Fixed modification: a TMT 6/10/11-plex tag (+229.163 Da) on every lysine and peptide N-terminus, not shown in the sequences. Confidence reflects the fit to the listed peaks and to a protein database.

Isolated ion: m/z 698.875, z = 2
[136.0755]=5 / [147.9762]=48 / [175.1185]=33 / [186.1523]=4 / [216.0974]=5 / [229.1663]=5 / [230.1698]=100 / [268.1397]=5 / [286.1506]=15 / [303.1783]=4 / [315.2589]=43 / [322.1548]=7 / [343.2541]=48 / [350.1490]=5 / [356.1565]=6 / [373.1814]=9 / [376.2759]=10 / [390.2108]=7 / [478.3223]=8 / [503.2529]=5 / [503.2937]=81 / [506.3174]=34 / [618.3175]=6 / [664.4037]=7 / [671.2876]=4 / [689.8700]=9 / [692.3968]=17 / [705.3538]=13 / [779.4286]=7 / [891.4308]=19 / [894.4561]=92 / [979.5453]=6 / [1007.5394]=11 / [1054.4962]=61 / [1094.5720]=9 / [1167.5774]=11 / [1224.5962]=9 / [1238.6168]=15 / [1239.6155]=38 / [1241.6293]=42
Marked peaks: 175.1185: y1, 303.1783: y2, 390.2108: y3, 503.2937: y4, 618.3175: y5, 705.3538: y6, 891.4308: y7, 1054.4962: y8, 343.2541: b1, 506.3174: b2, 692.3968: b3, 779.4286: b4, 894.4561: b5, 1007.5394: b6, 1094.5720: b7, 286.1506: y2-NH3, 373.1814: y3-NH3, 315.2589: a1, 478.3223: a2, 664.4037: a3, 979.5453: a6, 689.8700: precursor-H2O++, 216.0974: int SQ, 322.1548: int YW-CO, 350.1490: int YW, 136.0755: Imm-Y, 230.1698: tag ion
Possible peptides:
- IYWSDLSQR (high, 99%)
Modifications: only the fixed ones
Molecular formula: C61[13C]4H98N15[15N]O18
Monoisotopic mass: 1395.7350 Da
Explained intensity: 77%
Bonds covered: 8 of 8
Observed mass: 1395.735 Da
Stretches of unproven order: none

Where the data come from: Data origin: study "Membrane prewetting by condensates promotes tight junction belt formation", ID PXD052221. Species sampled: Canis lupus familiaris. Experimental condition: strain: MDCK-II. Protease: trypsin. What were the spectra measured on? Orbitrap Fusion Lumos.